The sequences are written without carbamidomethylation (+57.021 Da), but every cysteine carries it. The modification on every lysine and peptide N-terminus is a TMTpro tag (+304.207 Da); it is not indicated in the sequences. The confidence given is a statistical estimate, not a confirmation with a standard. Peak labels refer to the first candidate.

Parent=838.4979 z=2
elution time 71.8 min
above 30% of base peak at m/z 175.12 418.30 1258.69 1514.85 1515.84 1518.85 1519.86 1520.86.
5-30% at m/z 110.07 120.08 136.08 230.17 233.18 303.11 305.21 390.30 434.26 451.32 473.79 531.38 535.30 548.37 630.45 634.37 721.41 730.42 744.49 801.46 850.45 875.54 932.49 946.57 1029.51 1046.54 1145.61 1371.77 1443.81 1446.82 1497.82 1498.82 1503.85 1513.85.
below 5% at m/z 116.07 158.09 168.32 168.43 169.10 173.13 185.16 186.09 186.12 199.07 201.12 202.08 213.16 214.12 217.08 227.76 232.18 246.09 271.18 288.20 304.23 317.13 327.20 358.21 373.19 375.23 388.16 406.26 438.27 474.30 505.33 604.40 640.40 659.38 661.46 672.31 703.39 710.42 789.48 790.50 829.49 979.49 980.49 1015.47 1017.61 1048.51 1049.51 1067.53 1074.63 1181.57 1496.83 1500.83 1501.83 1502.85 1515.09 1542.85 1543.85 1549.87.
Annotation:
y1+ +R 175.12
y2+ +I 288.20
y3+ +S 375.23
y4+ +V 474.30
y6+ +GQ 659.38
y7+ +A 730.42
y8+ +A 801.46
y9+ +M 932.49
y10+ +N 1046.54
y11+ +V 1145.61
y12+ +L 1258.69
b1+ +I 418.30
b2+ +L 531.38
b3+ +V 630.45
b4+ +N 744.49
b5+ +M 875.54
b6+ +A 946.57
b7+ +A 1017.61
b8+ +G 1074.63
y1-NH3+ 158.09
y2-NH3+ 271.18
y3-NH3+ 358.21
y10-NH3+ 1029.51
b11-NH3+ 1371.77
a1+ 390.30
precursor-H2O++ 829.49
internal NMA 317.13
internal LVN 327.20
internal NMAA 388.16
tag ion 305.21
Likeliest peptide: ILVNMAAGQVSIR [almost certain]
PTMs: only the fixed ones | Chemical formula: C67[13C]7H131N19[15N]2O20S | Calculated monoisotopic mass: 1674.9776 Da | Precursor error: +2.2 ppm | Bonds covered: 12 of 12 | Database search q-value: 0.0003 | Order not shown by the fragments: none

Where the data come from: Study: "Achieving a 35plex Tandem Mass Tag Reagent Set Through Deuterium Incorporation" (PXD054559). The biological source of the sample is Homo sapiens. The sample: material: cells. Protein digestion was performed with trypsin. Fragmentation type: HCD.